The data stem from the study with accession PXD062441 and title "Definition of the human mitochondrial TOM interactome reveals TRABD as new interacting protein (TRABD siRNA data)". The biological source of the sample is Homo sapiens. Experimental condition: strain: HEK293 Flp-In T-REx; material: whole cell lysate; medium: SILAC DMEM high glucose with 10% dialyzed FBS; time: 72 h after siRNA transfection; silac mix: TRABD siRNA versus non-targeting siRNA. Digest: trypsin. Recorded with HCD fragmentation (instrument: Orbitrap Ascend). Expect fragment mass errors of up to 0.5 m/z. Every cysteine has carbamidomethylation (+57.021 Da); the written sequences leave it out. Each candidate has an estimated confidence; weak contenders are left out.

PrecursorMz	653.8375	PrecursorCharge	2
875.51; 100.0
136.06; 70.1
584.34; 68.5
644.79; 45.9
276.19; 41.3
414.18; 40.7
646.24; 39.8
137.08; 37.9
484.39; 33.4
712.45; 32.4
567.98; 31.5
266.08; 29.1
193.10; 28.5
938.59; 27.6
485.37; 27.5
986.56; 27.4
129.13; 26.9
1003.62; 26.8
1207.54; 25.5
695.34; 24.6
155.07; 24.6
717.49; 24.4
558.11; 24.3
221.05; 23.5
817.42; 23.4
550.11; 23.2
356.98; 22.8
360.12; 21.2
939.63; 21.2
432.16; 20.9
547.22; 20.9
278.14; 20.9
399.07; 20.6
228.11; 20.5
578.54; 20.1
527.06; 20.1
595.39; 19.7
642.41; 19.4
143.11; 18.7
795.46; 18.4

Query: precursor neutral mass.
Neutral mass = 2 × (m/z − 1.00728) = 1305.660 Da.

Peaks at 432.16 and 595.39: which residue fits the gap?
The distance between the peaks is 163.23, which fits the residue mass of tyrosine (Y), 163.06.

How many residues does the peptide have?
Its length is 11 residues.

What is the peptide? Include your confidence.
VGFQYQGIMQK[Label:13C(6)15N(2)] (0.99)

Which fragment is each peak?
155.07: y1
414.18: y3
584.34: y5
712.45: y6
356.98: y6++
875.51: y7
1003.62: y8
1207.54: y10
432.16: b4
595.39: b5
266.08: y2-NH3
986.56: y8-NH3
129.13: a2
276.19: a3
695.34: y6-NH3 or a6
644.79: parent-H2O++
136.06: immonium Y

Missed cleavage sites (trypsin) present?
Count: 0.

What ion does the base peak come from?
m/z 875.51, ion y7, the last 7 residues (YQGIMQK), charge 1+.

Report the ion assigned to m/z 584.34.
For m/z 584.34, the assignment is y5: the last 5 residues (GIMQK), charge 1+.